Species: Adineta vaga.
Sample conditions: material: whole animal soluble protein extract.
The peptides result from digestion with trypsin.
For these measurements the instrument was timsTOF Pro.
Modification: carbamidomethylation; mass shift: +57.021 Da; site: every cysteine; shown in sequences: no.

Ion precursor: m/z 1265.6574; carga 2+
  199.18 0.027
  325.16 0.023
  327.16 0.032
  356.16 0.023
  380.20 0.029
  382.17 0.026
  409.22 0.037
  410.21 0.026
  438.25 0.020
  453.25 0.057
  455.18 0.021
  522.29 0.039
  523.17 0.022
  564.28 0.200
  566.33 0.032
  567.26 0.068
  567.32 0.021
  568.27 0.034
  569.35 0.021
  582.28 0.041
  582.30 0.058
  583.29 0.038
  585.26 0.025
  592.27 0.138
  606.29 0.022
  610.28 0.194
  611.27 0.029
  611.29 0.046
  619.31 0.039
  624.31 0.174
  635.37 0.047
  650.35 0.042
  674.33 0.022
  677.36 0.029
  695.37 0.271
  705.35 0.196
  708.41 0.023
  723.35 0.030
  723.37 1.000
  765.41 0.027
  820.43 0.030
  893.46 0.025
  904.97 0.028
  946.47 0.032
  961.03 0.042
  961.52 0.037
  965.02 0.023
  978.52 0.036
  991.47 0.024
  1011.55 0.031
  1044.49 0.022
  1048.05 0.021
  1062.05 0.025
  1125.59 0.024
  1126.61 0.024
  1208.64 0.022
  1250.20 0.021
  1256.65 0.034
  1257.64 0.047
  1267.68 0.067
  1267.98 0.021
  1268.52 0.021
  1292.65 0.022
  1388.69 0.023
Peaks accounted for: 723.37 b8 | 695.37 a8 | 705.35 b8-H2O | 610.28 b7 | 592.27 b7-H2O | 635.37 y5 | 961.03 y17^2 | 522.29 y4 | 409.22 y3 | 978.52 y8 | 1256.65 precursor-H2O^2 | 820.43 b9 | 1125.59 y9 | 991.47 b11 | 325.16 b4-H2O | 356.16 internal PGNS | 1388.69 b15-NH3 | 1292.65 b14
Shortlist:
- EGVGN[-17.0265]GLIPGNSTLIFDVELLDFK (very weak)
- EGVGN[-17.0265]GLIPGNSTLLFDVELLDFK (very weak)